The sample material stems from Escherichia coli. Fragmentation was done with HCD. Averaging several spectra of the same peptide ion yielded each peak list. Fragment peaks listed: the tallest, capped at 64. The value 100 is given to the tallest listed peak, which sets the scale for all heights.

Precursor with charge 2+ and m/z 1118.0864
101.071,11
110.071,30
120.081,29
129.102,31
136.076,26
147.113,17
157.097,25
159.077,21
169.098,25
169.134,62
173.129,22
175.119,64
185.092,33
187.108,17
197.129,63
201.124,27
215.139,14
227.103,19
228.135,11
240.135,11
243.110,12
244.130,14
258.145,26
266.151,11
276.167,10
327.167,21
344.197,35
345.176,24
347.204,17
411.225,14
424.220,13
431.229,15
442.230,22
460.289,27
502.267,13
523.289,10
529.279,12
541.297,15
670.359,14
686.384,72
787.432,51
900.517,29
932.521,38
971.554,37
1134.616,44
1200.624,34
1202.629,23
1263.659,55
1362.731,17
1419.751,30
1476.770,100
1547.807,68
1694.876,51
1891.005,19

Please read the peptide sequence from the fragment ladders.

The precursor m/z of 1118.0864 at charge 2+ translates to a neutral mass of 2234.158 Da.

Series: y; read from: C-terminus; start: water plus a proton (19.018):
y1 175.119: +156.101 = R
y2 276.167: +101.048 = T
y3 347.204: +71.037 = A
y4 460.289: +113.085 = L/I
y6 686.384: +226.095 = a mass that would fit E + P
y7 787.432: +101.048 = T
y8 900.517: +113.085 = L/I
y9 971.554: +71.037 = A
y10 1134.616: +163.062 = Y
y11 1263.659: +129.043 = E
y12 1362.731: +99.072 = V
y13 1419.751: +57.020 = G
y14 1476.770: +57.019 = G
y15 1547.807: +71.037 = A
y16 1694.876: +147.069 = F
y18 1891.005: +196.129 = a mass that would fit P + V
Step from the final y ion to the whole peptide (MH+): 344.16 = a gap, left open

With a proton (1.007) as the starting point, the b ladder from the N-terminus reads:
b2 159.077: +158.070 = a mass that would fit A + S, or G + T
b3 258.145: +99.068 = V
b4 345.176: +87.031 = S
b5 442.230: +97.054 = P
b6 541.297: +99.067 = V

Together the steps give [158.070 Da]VSPVFAGGVEYALT[226.095 Da]LATR, with each open stretch written as its mass. Each L may be isoleucine.

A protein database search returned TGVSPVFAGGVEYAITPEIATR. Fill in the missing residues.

- TG: calculated 158.069, observed 158.070
- PE: calculated 226.095, observed 226.095
Calculated mass 2234.158 Da; observed 2234.158 Da.

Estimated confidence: 99%
Ion assignments: 1476.770 = y14; 686.384 = y6; 1547.807 = y15; 175.119 = y1; 197.129 = int. PV; 169.134 = int. PV-CO; 1263.659 = y11; 787.432 = y7; 1694.876 = y16; 1134.616 = y10; 971.554 = y9; 344.197 = int. PVF; 185.092 = int. SP; 129.102 = int. GV-CO; 1419.751 = y13; 900.517 = y8; 120.081 = imm(F); 460.289 = y4; 136.076 = imm(Y); 258.145 = b3; 157.097 = int. GV; 169.098 = int. VS-H2O; 345.176 = b4; 442.230 = b5; 327.167 = b4-H2O; 159.077 = b2; 1891.005 = y18; 227.103 = int. PE; 1362.731 = y12; 347.204 = y3; 187.108 = int. VS; 541.297 = b6; 431.229 = int. SPVF; 411.225 = int. PEIA; 215.139 = int. IT; 244.130 = int. GVS; 670.359 = b7-H2O; 424.220 = b5-H2O; 529.279 = int. PVFAGG; 240.135 = b3-H2O; 276.167 = y2; 523.289 = b6-H2O